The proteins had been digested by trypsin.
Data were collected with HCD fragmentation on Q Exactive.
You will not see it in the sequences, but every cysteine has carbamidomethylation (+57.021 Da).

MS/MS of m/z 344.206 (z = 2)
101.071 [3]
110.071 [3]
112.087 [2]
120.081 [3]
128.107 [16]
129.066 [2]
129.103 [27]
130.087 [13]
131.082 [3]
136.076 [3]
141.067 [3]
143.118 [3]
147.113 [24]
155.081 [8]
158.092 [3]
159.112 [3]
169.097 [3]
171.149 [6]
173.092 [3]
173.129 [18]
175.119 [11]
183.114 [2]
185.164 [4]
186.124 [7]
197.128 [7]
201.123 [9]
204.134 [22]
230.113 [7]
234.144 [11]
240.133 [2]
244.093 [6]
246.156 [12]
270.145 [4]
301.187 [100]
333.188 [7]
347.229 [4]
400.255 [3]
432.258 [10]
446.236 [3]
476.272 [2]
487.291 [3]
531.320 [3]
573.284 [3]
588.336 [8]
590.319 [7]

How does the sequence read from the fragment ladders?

With m/z 344.206 and charge 2+, the precursor has a neutral mass of 686.397 Da.

y series, read from the C-terminus, starting from water plus a proton (19.018):
y1 147.113: +128.095 = K
y2 204.134: +57.021 = G
y3 301.187: +97.053 = P
y4 400.255: +99.068 = V
y5 487.291: +87.036 = S
y6 588.336: +101.045 = T
Beyond the last y ion, up to the whole peptide (MH+): 99.07 = V

The assignment is VTSVPGK, and calculation gives its mass as 686.396 Da.

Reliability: 99%
Peak labels: 129.103: y1-H2O, 130.087: y1-NH3, 147.113: y1, 155.081: int PG, 173.129: a2, 183.114: b2-H2O, 186.124: y2-H2O, 197.128: int VP, 201.123: b2, 204.134: y2, 270.145: b3-H2O, 301.187: y3, 400.255: y4, 487.291: y5, 588.336: y6